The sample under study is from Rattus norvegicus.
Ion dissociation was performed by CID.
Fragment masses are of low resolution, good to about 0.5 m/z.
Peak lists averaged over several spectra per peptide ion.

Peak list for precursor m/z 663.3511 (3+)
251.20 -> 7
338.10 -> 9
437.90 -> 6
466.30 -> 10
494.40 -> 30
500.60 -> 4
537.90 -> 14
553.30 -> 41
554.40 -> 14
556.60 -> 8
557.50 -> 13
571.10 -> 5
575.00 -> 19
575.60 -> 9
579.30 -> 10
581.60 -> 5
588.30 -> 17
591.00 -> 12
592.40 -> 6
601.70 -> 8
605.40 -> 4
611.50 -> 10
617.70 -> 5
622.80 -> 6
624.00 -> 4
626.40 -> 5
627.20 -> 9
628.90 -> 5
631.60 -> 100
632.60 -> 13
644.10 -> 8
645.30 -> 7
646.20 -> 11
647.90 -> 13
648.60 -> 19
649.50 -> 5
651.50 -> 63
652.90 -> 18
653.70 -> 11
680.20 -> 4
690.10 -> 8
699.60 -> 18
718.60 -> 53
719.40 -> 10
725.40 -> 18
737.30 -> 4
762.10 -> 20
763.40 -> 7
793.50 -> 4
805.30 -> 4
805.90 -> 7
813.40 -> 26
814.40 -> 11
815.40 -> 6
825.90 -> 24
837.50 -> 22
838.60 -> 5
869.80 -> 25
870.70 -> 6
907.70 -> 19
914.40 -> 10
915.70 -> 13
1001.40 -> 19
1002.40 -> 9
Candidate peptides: {"IHKPDPWLSTFLSQYR": "99%"}
Modifications: none
Explained intensity: 45%
From protein: Peroxisomal bifunctional enzyme (Ehhadh, P07896)
Annotated peaks:
b2: 251.20
y2: 338.10
b7^2: 437.90
y3: 466.30
b8^2: 494.40
b9^2: 537.90
y4: 553.30
y4 isotope: 554.40
b10-H2O^2: 579.30
b10^2: 588.30
b11-H2O^2: 652.90
y11^2: 699.60
b12^2: 718.60
b13^2: 762.10
y13^2: 805.30
y6: 813.40
y6 isotope: 814.40
b14^2: 825.90
y14^2: 869.80
b15^2: 907.70
y7: 914.40
y8: 1001.40
y8 isotope: 1002.40